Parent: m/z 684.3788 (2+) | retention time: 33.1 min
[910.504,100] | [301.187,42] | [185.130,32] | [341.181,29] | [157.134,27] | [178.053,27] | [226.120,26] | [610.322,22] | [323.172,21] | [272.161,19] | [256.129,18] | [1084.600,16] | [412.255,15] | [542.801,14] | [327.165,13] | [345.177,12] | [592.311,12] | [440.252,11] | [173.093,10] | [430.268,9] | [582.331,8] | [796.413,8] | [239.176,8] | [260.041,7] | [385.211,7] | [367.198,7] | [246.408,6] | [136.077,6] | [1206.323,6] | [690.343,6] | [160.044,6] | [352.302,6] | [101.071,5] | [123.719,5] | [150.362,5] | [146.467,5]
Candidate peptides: {"ALSSVPQPSSLPGK": "90%"}
Modifications: none
Calculated monoisotopic mass: 1366.7456 Da
From protein: Ribosomal protein YmL11, mitochondrial (FUG_LOCUS55406, A0A2H3FNG9)
Location: 109-122
Measured neutral mass: 1366.743 Da
Residues the ladder does not order: A1-L2, S4-V5, P6-L11, P12-K14
Assigned peaks: 101.07 Imm-Q, 157.13 a2, 185.13 b2, 226.12 PQ internal, 272.16 b3, 301.19 y3, 323.17 PQP internal, 341.18 b4-H2O, 385.21 PSSL internal, 440.25 b5-H2O, 592.31 y12²⁺, 610.32 PQPSSL internal, 796.41 y8-NH3, 910.50 y9

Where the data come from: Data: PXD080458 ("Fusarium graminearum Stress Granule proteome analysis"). The sample comes from Fusarium graminearum. Recorded for this sample: extract: stress granule-enriched fraction. The enzyme used for digestion was trypsin. Spectra were acquired on Q Exactive.